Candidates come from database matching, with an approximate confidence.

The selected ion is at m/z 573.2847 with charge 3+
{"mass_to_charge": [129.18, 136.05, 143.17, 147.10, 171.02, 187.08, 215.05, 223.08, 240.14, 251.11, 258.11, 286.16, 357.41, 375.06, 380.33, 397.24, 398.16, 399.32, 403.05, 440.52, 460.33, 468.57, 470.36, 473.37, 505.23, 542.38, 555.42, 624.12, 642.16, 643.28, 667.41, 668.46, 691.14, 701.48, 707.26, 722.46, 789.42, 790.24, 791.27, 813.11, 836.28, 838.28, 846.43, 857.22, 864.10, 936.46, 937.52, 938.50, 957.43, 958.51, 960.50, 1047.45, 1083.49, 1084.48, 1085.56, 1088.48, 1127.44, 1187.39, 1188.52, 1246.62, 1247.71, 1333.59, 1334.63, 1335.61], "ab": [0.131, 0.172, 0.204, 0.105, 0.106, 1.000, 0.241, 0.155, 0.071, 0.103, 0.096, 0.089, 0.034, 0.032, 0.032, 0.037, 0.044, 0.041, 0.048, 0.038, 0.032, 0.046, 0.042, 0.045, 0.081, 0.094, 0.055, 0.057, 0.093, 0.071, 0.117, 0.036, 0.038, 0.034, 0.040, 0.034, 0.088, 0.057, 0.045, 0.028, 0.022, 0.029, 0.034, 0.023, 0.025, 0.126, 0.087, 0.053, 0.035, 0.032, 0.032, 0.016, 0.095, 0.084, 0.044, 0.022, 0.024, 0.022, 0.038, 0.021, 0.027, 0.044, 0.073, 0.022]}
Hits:
1. DVAVSYFFFHQMVK | very strong, 99%
Modifications: none; Mass error: -0.7 ppm; Matched intensity: 53%; Species: Xenopus laevis; Observed mass: 1716.832 Da
Fragment annotation:
147.10  y1
505.23  y4
642.16  y5
789.42  y6
936.46  y7
1083.49  y8
542.38  y8 2+
1246.62  y9
1333.59  y10
667.41  y10 2+
215.05  b2
286.16  b3
187.08  a2
258.11  a3
136.05  Imm-Y
790.24  y6 iso1
937.52  y7 iso1

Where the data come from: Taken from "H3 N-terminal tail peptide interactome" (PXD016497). The sample originates from Xenopus laevis. Sample details: material: egg extract; extract: biotinylated H3.3 N-terminal tail peptide pull-down, streptavidin beads. Protein cleavage by trypsin. Spectra were acquired by HCD fragmentation; the instrument was Orbitrap Fusion. Fragments were measured at unit resolution, so match them within 0.5 m/z.